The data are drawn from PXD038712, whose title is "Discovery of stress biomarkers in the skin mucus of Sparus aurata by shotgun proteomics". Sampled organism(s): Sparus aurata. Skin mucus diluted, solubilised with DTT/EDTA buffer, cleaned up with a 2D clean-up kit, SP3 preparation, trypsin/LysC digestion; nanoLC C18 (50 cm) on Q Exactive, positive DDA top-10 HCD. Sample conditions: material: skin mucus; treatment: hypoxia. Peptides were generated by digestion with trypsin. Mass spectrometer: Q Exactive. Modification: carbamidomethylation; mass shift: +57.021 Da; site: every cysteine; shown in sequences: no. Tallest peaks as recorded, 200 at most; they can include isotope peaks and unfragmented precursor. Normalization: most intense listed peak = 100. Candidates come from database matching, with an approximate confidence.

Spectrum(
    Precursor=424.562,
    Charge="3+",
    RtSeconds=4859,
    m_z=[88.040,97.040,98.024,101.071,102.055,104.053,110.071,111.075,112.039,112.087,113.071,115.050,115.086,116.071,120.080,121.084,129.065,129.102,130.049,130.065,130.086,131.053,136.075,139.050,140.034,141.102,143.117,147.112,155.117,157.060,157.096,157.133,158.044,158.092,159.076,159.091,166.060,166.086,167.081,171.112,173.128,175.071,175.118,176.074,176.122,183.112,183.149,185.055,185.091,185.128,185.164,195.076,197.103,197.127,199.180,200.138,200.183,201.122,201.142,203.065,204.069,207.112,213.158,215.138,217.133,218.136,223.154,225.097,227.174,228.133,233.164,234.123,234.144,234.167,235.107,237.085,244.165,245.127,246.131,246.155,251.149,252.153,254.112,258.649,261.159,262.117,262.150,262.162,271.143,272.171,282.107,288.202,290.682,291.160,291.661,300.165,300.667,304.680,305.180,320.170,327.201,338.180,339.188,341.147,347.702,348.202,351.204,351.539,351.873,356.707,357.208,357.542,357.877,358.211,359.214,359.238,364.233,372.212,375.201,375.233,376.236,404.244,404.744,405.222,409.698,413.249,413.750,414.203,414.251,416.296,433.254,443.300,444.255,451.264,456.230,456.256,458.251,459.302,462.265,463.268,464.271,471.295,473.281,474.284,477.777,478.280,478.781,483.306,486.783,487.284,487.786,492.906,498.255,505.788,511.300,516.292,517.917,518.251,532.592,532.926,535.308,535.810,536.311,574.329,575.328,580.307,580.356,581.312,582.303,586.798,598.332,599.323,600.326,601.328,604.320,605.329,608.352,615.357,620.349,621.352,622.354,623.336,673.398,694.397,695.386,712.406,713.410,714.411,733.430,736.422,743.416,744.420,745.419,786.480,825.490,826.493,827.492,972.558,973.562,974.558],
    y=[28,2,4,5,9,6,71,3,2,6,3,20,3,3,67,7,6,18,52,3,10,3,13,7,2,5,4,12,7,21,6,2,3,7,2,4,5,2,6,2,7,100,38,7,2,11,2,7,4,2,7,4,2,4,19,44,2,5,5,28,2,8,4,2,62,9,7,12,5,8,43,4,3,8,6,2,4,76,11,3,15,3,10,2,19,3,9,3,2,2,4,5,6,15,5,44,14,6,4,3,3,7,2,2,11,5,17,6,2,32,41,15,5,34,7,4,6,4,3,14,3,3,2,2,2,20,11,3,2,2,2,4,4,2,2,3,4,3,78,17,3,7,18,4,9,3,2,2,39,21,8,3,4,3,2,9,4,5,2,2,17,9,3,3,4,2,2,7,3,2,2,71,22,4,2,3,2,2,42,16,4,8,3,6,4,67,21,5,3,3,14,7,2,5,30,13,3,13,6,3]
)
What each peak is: 175.118 -> y1 +R, 262.150 -> y2 +S, 375.233 -> y3 +I, 462.265 -> y4 +S, 599.323 -> y5 +H, 300.165 -> y5++, 712.406 -> y6 +L, 356.707 -> y6++, 825.490 -> y7 +I, 413.249 -> y7++, 972.558 -> y8 +F, 486.783 -> y8++, 535.308 -> y9++ +P, 357.208 -> y9+++, 203.065 -> b2 +DS, 158.092 -> y1-NH3, 444.255 -> y4-H2O, 581.312 -> y5-H2O, 582.303 -> y5-NH3, 291.160 -> y5-H2O++, 694.397 -> y6-H2O, 695.386 -> y6-NH3, 347.702 -> y6-H2O++, 404.244 -> y7-H2O++, 477.777 -> y8-H2O++, 185.055 -> b2-H2O, 282.107 -> b3-H2O, 88.040 -> a1, 175.071 -> a2, 157.096 -> internal-SP-CO, 167.081 -> internal-SP-H2O, 173.128 -> internal-SI-CO, 183.112 -> internal-SI-H2O, 185.091 -> internal-SP, 197.103 -> internal-HS-CO, 199.180 -> internal-IL-CO, 201.122 -> internal-SI, 217.133 -> internal-PF-CO, 223.154 -> internal-LH-CO, 225.097 -> internal-HS, 227.174 -> internal-IL, 233.164 -> internal-FI-CO, 245.127 -> internal-PF, 251.149 -> internal-LH, 261.159 -> internal-FI, 320.170 -> internal-LHS-H2O, 338.180 -> internal-LHS, 358.211 -> internal-PFI, 364.233 -> internal-ILH, 451.264 -> internal-ILHS, 471.295 -> internal-PFIL, 511.300 -> internal-FILH, 608.352 -> internal-PFILH, 110.071 -> imm. H, 112.087 -> imm. R-NH3, 120.080 -> imm. F, 111.075 -> imm. H 13C, 121.084 -> imm. F 13C, 176.074 -> a2 13C, 176.122 -> y1 13C, 200.183 -> internal-IL-CO 13C, 204.069 -> b2 13C, 218.136 -> internal-PF-CO 13C, 234.167 -> internal-FI-CO 13C, 246.131 -> internal-PF 13C, 252.153 -> internal-LH 13C, 262.162 -> internal-FI 13C, 291.661 -> y5-H2O++ 13C, 300.667 -> y5++ 13C, 348.202 -> y6-H2O++ 13C, 357.542 -> y9+++ 13C, 357.877 -> y9+++ 13C2, 359.214 -> internal-PFI 13C, 376.236 -> y3 13C, 404.744 -> y7-H2O++ 13C, 413.750 -> y7++ 13C, 414.251 -> y7++ 13C2, 463.268 -> y4 13C, 464.271 -> y4 13C2, 478.280 -> y8-H2O++ 13C, 478.781 -> y8-H2O++ 13C2, 487.284 -> y8++ 13C, 487.786 -> y8++ 13C2, 535.810 -> y9++ 13C, 536.311 -> y9++ 13C2, 600.326 -> y5 13C, 601.328 -> y5 13C2, 713.410 -> y6 13C, 714.411 -> y6 13C2, 826.493 -> y7 13C, 827.492 -> y7 13C2, 973.562 -> y8 13C, 974.558 -> y8 13C2
Best candidate: DSPFILHSISR
Probability: 0.99
Also possible: none found
Modified residues: none
Chemical formula: C57H90N16O17
Calculated monoisotopic mass: 1270.6670 Da
Bonds covered: 9 of 10
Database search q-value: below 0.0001
Source protein: Serine protease (A0A671UG54)
Location: 482-492
Organism: Sparus aurata
Observed mass: 1270.664 Da
Residues the ladder does not order: D1-S2